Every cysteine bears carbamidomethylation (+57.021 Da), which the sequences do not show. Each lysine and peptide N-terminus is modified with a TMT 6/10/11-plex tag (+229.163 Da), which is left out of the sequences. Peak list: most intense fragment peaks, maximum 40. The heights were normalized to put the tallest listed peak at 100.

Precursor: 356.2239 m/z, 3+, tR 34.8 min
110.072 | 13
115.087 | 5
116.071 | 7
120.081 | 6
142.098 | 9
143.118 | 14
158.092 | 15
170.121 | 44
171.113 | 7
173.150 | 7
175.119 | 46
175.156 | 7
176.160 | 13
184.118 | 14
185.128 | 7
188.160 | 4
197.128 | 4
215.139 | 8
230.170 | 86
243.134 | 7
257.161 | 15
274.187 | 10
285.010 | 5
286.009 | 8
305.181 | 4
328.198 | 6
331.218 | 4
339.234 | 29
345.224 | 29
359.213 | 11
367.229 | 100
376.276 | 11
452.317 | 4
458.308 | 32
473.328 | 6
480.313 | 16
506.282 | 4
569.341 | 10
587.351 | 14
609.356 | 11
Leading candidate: HIEIGLR
Est. probability: 0.30
Runners-up: HIIEGLR - 0.20; HILEGLR - 0.20
Precursor neutral mass: 1065.650 Da
Marked peaks (first sequence): H immonium = 110.072, internal-IG-CO = 143.118, y(1)-NH3 = 158.092, internal-IG = 171.113, y(1) = 175.119, b(1)++ = 184.118, internal-IE-CO = 215.139, intact tag = 230.170, internal-IE = 243.134, b(3)++ = 305.181, y(3)-NH3 = 328.198, a(1) = 339.234, y(3) = 345.224, b(1) = 367.229, a(2) = 452.317, y(4) = 458.308, b(2) = 480.313, y(5)-H2O = 569.341, y(5) = 587.351, b(3) = 609.356

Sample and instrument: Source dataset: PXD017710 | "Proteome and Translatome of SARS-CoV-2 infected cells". Sampled organism(s): Homo sapiens. For digestion, trypsin was used. Fragmentation was carried out by HCD, with Q Exactive HF as the instrument.